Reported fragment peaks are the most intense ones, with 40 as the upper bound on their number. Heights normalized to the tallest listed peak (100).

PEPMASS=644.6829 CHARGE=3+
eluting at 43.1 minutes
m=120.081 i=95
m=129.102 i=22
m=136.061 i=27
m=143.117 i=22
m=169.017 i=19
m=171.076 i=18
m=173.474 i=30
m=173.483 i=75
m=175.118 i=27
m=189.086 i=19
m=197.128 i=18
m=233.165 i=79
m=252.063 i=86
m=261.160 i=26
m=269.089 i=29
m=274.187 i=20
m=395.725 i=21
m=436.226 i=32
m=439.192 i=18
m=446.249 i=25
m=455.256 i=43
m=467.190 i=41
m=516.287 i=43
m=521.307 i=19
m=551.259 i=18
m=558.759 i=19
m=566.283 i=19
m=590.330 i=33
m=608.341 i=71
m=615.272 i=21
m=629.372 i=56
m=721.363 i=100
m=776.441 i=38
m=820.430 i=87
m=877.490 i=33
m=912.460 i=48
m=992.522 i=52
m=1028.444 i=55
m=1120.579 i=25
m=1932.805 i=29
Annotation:
- 175.118: y1
- 274.187: y2
- 516.287: y4
- 629.372: y5
- 776.441: y6
- 877.490: y7
- 992.522: y8
- 1120.579: y9
- 120.081: imm F
ID: SKQQINIQDTFLNQVR
Probability: 99%
Calculated mass: 1931.0225 Da
Mass error: +2.3 ppm
Share of listed intensity explained: 25%
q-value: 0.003
Organism: Alicyclobacillus acidoterrestris

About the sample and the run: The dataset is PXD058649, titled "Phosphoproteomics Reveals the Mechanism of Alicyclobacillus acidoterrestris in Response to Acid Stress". Organism: Alicyclobacillus acidoterrestris. Sample conditions: material: cells; medium: AAM medium. The proteins underwent trypsin digestion. The measurements used Q Exactive HF as the mass spectrometer and HCD for fragmentation.